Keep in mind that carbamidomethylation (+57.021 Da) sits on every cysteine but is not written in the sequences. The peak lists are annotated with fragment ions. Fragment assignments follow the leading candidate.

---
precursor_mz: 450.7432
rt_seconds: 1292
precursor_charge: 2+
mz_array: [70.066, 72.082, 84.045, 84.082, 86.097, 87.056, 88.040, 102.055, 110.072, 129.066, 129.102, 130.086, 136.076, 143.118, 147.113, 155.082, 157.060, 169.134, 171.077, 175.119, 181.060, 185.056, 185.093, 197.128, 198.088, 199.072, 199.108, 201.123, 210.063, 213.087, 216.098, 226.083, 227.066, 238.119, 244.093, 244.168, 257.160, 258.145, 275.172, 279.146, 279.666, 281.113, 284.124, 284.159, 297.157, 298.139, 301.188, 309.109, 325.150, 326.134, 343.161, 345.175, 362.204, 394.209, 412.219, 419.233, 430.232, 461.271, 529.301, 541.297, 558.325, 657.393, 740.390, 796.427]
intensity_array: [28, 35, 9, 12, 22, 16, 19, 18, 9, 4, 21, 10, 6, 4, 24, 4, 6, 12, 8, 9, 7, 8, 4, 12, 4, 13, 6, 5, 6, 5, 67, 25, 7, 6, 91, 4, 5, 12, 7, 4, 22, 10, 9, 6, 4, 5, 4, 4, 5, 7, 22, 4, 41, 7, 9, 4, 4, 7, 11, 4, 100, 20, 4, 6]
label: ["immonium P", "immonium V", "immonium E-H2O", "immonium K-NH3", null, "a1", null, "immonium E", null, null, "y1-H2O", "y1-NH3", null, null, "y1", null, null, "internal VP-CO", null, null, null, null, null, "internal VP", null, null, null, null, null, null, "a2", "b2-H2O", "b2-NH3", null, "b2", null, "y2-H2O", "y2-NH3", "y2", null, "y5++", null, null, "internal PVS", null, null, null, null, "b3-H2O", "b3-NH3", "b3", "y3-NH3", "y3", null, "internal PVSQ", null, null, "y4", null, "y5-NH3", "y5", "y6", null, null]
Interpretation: NEVPVSQK, firm, 99%
PTMs: none
Source protein: Prolyl 4-hydroxylase subunit alpha-1 (dpy-18, Q10576)
Species: Caenorhabditis elegans
Residues whose order the peaks leave open: N1-E2

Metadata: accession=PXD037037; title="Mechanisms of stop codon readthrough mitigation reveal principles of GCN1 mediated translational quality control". The study's record names Caenorhabditis elegans and Homo sapiens. Cleaved with trypsin. Mass spectrometer Q Exactive HF, fragmentation HCD.